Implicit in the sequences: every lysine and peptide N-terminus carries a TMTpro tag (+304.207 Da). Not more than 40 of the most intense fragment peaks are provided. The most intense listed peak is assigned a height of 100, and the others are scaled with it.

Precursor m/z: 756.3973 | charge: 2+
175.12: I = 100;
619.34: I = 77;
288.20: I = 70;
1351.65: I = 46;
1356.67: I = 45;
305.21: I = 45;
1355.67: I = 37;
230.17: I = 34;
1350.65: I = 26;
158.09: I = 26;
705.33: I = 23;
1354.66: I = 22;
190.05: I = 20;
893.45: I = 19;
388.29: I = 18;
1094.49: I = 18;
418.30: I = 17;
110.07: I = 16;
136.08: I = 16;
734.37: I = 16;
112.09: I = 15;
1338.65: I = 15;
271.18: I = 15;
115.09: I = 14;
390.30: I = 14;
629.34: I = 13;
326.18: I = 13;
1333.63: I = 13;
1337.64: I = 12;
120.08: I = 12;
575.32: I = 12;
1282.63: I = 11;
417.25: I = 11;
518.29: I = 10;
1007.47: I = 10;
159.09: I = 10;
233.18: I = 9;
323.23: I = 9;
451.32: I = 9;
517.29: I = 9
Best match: LSSGEDTTELR
Confidence in the match: 99%
Monoisotopic mass: 1510.7800 Da; Precursor error: +0.1 ppm; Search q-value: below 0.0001; From protein: RNA-binding protein 27 (RBM27, Q9P2N5); Position in protein: 913-923; Measured neutral mass: 1510.780 Da; Residues whose order the peaks leave open: S3-E5
Ion assignments: immonium R-NH3 at 112.09, y(1)-NH3 at 158.09, y(1) at 175.12, y(2)-NH3 at 271.18, y(2) at 288.20, tag ion at 305.21, a(1) at 390.30, y(3) at 417.25, b(1) at 418.30, y(4) at 518.29, y(5) at 619.34, y(6) at 734.37, b(6) at 893.45, y(9) at 1007.47, y(10) at 1094.49

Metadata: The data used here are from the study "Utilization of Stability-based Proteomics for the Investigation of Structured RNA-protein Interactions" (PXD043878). The sample is from Homo sapiens. Recorded for this sample: strain: LNCaP; material: nuclear lysate. The enzyme used for digestion was trypsin. For these measurements the instrument was Orbitrap Exploris 480 and fragmentation was done by HCD.